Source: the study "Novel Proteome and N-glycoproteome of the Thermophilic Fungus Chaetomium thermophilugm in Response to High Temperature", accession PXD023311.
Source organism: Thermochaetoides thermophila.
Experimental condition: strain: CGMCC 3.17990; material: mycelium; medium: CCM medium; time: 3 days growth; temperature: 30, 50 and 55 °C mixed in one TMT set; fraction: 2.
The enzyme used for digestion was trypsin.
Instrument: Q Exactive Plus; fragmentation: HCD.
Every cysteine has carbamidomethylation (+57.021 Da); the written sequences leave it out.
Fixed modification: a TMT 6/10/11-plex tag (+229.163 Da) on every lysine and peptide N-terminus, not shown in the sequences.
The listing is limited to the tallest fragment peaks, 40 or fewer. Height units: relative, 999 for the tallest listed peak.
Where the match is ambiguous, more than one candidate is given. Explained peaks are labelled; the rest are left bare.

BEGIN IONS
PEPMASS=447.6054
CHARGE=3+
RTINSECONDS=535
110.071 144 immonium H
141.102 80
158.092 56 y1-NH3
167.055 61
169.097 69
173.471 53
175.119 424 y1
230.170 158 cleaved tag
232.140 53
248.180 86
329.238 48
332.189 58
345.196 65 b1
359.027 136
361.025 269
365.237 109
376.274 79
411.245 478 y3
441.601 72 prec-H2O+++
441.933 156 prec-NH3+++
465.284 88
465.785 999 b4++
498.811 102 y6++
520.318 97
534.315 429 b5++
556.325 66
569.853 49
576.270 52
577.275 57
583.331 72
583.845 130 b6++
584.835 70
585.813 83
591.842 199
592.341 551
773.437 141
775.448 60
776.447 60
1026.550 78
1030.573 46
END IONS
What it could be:
1) DKLDHVR - 0.90
Elemental formula: C53[13C]8H103N15[15N]2O16 | Matched intensity: 53% | Source protein: Alpha,alpha-trehalose phosphate synthase subunit-like protein (CTHT_0055710, G0SC30) | Species: Chaetomium thermophilum | Precursor neutral mass: 1339.794 Da | Residues the ladder does not order: K2-D4